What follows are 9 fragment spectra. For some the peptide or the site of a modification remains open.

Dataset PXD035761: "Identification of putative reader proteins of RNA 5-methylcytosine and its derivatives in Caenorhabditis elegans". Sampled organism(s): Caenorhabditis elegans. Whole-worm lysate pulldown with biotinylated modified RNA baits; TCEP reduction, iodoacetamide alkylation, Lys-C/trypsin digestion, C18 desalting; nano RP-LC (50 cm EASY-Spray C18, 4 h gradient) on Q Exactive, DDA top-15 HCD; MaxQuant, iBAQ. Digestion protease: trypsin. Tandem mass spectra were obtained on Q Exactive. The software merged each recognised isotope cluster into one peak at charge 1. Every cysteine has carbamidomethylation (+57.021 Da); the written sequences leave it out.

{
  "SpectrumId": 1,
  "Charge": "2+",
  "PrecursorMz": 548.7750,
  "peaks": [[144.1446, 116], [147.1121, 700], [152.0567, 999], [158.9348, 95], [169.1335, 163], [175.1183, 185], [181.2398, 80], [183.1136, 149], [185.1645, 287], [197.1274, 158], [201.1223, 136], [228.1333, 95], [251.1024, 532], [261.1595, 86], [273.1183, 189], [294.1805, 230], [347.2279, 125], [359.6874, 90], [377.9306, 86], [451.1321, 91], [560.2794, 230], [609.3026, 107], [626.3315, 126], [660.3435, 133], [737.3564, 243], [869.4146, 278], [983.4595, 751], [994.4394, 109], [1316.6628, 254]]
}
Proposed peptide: INDQQGFFK
Est. probability: 0.99
Other candidates: nothing close
Calculated mass: 1095.5349 Da
Matched intensity: 37%
Protein: Cytochrome c oxidase subunit 4 (CELE_F36A2.7, P90860)
Residues the ladder does not order: D3-Q4, Q5-F7
Identified fragments: 983.46 = y8 | 147.11 = y1 | 869.41 = y7 | 737.36 = y6-NH3 | 294.18 = y2 | 626.33 = y5 | 609.30 = y5-NH3 | 228.13 = b2

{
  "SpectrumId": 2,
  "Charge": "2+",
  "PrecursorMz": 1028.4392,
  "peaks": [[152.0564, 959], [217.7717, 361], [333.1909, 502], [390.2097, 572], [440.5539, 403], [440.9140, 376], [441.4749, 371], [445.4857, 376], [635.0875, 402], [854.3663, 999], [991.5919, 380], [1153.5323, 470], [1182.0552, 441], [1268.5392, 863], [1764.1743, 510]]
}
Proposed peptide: EDSLDDLDADLGDEYGWK
Est. probability: 0.90
Other candidates: nothing close
Calculated mass: 2054.8593 Da
Matched intensity: 37%
Protein: Transmembrane 9 superfamily member (CELE_Y41D4A.4, U4PRX8)
Residues the ladder does not order: E1-L7, D8-L11, G12-Y15, W17-K18
Identified fragments: 854.37 = y7 | 1268.54 = y11 | 390.21 = y3 | 333.19 = y2

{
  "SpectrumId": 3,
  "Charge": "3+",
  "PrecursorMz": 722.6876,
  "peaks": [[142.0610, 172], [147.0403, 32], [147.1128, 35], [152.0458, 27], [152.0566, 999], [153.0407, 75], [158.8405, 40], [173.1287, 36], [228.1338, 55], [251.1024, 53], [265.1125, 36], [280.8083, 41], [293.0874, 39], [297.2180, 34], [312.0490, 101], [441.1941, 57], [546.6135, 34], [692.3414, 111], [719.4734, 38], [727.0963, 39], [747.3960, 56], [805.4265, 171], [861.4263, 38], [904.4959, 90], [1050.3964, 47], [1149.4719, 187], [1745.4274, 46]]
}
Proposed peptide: KFANEDDDDVIVITSDEIK
Est. probability: 0.90
Other candidates: nothing close
Calculated mass: 2165.0376 Da
Matched intensity: 24%
Protein: Uncharacterized protein ZK632.11 (ZK632.11, P34656)
Residues the ladder does not order: K1-D9, T14-I18
Identified fragments: 1149.47 = b10 | 805.43 = y7 | 692.34 = y6 | 904.50 = y8 | 1050.40 = b9 | 147.11 = y1

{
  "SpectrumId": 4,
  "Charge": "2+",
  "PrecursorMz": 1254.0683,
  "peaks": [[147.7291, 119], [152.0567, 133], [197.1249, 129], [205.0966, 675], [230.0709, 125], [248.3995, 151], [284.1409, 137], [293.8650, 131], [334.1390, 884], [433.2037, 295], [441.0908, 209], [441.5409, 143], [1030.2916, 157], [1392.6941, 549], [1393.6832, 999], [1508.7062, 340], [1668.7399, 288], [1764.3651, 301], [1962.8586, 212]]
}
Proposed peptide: GFEVLYMCDPIDEYCVQQLK
Est. probability: 0.60
Other candidates: nothing close
Identified fragments: 334.14 = b3 | 205.10 = b2 | 1392.69 = y11 | 433.20 = b4

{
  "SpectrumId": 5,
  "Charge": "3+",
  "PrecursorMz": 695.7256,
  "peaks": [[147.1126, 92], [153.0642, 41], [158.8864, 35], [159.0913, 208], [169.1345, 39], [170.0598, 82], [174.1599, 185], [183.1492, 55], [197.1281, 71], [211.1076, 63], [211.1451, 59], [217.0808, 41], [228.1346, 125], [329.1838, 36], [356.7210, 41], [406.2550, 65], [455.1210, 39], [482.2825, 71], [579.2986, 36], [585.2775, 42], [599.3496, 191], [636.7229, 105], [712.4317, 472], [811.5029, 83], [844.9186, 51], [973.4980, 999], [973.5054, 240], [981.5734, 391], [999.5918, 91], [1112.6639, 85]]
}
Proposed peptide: RLVTELVTSIPVECVIEK
Est. probability: 0.90
Other candidates: nothing close
Calculated mass: 2084.1551 Da
Matched intensity: 48%
Protein: PHD-type domain-containing protein (CELE_F53H1.4, O45075)
Residues the ladder does not order: R1-E5, T8-S9, P11-E17
Identified fragments: 712.43 = b6 | 981.57 = b9-H2O | 973.51 = y8 | 599.35 = b5 | 147.11 = y1 | 999.59 = b9 | 1112.66 = b10 | 811.50 = b7 | 197.13 = internal PV | 406.26 = b7²⁺ | 211.15 = internal IP | 183.15 = internal IP-CO | 356.72 = b6²⁺ | 169.13 = internal PV-CO

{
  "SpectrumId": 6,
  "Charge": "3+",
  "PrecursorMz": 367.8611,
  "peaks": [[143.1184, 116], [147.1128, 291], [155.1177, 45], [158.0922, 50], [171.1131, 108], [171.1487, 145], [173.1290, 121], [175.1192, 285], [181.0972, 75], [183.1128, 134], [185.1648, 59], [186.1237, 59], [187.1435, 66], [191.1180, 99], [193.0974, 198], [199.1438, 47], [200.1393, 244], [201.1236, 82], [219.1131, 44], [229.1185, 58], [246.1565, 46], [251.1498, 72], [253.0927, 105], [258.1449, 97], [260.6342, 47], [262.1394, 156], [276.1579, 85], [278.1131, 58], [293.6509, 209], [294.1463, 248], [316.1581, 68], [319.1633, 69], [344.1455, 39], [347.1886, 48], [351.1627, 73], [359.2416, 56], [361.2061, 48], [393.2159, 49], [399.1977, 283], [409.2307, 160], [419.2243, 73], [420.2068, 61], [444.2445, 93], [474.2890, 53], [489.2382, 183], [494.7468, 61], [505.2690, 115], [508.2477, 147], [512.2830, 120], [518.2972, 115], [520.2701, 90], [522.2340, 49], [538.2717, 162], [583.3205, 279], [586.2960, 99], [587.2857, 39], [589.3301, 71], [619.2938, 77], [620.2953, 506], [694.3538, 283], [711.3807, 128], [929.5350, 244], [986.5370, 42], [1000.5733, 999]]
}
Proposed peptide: LGGYQAIHDK
Est. probability: 0.99
Other candidates: nothing close
Calculated mass: 1100.5615 Da
Matched intensity: 26%
Protein: Cell division cycle 5-like protein (cdc-5l, G5EFC4)
Residues the ladder does not order: G3-Y4
Identified fragments: 147.11 = y1 | 399.20 = y3 | 694.35 = y6-NH3 | 583.32 = y5 | 200.14 = a3 | 262.14 = y2 | 711.38 = y6 | 512.28 = y4 | 143.12 = a2 | 171.11 = b2 | 494.75 = y9²⁺ | 278.11 = internal GGY | 347.19 = y6-H2O²⁺

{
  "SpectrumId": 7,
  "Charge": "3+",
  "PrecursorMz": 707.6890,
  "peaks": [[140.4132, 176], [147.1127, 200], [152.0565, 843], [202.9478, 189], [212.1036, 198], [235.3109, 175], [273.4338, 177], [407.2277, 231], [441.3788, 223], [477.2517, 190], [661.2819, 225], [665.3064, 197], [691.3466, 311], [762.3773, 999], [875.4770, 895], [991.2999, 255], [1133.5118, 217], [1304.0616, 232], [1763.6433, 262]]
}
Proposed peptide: EPVVYGSGDQTILAVDCGLK
Est. probability: 0.90
Other candidates: nothing close
Calculated mass: 2120.0460 Da
Matched intensity: 49%
Protein: Multifunctional protein pyr-1 (pyr-1, Q18990)
Residues the ladder does not order: E1-T11, V15-D16, C17-L19
Identified fragments: 762.38 = y7 | 875.48 = y8 | 691.35 = y6 | 407.23 = b4-H2O | 1133.51 = b11 | 147.11 = y1 | 477.25 = y4

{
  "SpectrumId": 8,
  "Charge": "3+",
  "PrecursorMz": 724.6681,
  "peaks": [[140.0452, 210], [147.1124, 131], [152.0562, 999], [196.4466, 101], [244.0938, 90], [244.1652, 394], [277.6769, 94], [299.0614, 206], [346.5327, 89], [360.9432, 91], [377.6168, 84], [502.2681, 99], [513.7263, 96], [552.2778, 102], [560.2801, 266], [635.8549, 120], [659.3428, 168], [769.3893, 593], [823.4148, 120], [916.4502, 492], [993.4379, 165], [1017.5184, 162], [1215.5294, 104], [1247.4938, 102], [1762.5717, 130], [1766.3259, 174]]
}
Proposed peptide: VSEHVDSTGNETFYQSFPK
Est. probability: 0.90
Other candidates: nothing close
Calculated mass: 2170.9807 Da
Matched intensity: 40%
Protein: Serine/arginine repetitive matrix protein 2-like (CELE_F49C12.15, G5EEX7)
Residues the ladder does not order: V1-S2, E3-V5, D6-N10, Y14-F17
Identified fragments: 769.39 = y6 | 916.45 = y7 | 244.17 = y2 | 993.44 = y17²⁺ | 1017.52 = y8 | 147.11 = y1 | 552.28 = b5 | 513.73 = b10²⁺

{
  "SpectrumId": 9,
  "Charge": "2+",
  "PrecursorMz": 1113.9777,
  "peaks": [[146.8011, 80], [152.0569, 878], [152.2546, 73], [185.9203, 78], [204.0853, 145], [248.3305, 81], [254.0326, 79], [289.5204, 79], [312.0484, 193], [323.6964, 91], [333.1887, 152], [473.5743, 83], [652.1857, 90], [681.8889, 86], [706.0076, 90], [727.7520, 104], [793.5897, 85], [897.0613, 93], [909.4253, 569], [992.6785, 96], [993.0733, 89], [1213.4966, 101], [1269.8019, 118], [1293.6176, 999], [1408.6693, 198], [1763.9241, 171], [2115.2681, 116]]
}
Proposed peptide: SGLEDDDSDPSSISSSSDISAR
Est. probability: 0.60
Other candidates: nothing close
Identified fragments: 1293.62 = y13 | 909.43 = y9 | 1408.67 = y14 | 333.19 = y3